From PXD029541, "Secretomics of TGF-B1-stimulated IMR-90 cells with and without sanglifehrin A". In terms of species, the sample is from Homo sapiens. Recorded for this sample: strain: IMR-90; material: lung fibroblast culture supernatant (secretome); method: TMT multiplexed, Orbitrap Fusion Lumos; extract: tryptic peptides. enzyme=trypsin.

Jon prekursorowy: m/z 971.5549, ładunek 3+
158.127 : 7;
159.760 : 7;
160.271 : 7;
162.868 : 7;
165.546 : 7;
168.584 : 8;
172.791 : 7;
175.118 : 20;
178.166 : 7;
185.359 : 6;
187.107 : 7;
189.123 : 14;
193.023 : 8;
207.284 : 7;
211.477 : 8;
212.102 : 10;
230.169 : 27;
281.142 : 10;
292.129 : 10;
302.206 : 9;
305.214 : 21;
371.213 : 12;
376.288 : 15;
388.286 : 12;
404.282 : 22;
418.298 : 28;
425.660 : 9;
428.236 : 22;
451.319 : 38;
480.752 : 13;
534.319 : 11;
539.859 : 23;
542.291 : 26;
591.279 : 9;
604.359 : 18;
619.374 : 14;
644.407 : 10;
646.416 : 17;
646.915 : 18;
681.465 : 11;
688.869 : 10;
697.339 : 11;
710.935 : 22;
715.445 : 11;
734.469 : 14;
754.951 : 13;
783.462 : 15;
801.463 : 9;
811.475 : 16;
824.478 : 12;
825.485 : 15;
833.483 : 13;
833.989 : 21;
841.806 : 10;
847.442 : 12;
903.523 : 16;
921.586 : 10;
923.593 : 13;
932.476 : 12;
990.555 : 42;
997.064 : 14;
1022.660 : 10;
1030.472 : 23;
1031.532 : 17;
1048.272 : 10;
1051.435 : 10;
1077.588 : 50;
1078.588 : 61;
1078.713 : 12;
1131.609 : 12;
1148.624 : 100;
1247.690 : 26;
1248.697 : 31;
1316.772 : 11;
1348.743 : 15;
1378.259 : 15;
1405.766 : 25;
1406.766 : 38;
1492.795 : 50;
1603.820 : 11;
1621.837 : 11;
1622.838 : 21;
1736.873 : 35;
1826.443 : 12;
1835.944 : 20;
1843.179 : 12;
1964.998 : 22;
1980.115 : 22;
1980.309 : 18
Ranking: {"[+304.2071]-VK[+304.2071]IEVNESGTVASSSTAVIVSAR": "secure, 99%"}
Chemical formula: C113[13C]14H220N30[15N]4O42; Calculated mass: 2911.6475 Da; Error: -1.6 ppm; Matched intensity: 49%; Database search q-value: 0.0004; Protein match: Plasminogen activator inhibitor 1 (SERPINE1, P05121); Measured neutral mass: 2911.643 Da; Stretches of unproven order: K2-E4, V5-N6, S15-T16, V18-A22
Assignments: 175.118 y1+; 305.214 whole tag; 376.288 a1+; 404.282 b1+; 539.859 b4++; 644.407 y6+; 646.416 b6++; 646.915 b6++ 13C; 710.935 b7++; 715.445 y7+; 824.478 b10-H2O++; 833.483 b10++; 833.989 b10++ 13C; 903.523 y9+; 990.555 y10+; 997.064 b14-NH3++; 1077.588 y11+; 1078.588 y11+ 13C; 1078.713 b4+; 1131.609 y12-NH3+; 1148.624 y12+; 1247.690 y13+; 1248.697 y13+ 13C; 1348.743 y14+; 1405.766 y15+; 1406.766 y15+ 13C; 1492.795 y16+; 1603.820 y17-H2O+; 1621.837 y17+; 1622.838 y17+ 13C